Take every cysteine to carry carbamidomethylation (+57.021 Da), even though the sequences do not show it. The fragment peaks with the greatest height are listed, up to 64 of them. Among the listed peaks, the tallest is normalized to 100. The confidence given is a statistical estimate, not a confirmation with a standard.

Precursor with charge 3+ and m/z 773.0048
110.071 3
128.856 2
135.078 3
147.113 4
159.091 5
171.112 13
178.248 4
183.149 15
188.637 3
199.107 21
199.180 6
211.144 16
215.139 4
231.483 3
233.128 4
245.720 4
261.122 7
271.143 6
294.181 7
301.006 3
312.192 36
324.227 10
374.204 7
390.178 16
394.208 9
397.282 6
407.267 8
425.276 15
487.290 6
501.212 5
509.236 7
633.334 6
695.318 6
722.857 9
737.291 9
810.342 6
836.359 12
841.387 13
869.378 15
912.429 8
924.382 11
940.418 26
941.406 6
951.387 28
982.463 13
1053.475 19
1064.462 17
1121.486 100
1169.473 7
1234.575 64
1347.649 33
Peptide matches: {"YPIITIEDGM(ox)DENDWDGW(kyn)K": 0.40}
Precursor neutral mass: 2315.993 Da
Ions assigned: {"y1 +K": 147.113, "y3 +GW(kyn)": 394.208, "y4 +D": 509.236, "y5 +W": 695.318, "y6 +D": 810.342, "y7 +N": 924.382, "b2 +YP": 261.122, "b3 +I": 374.204, "b4 +I": 487.290, "a2": 233.128, "W immonium": 159.091}

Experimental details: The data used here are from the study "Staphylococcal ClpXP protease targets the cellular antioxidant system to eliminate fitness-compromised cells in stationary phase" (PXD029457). Sample source (organism): Staphylococcus aureus. Proteins were cut into peptides with trypsin. The instrument was Orbitrap Fusion Lumos.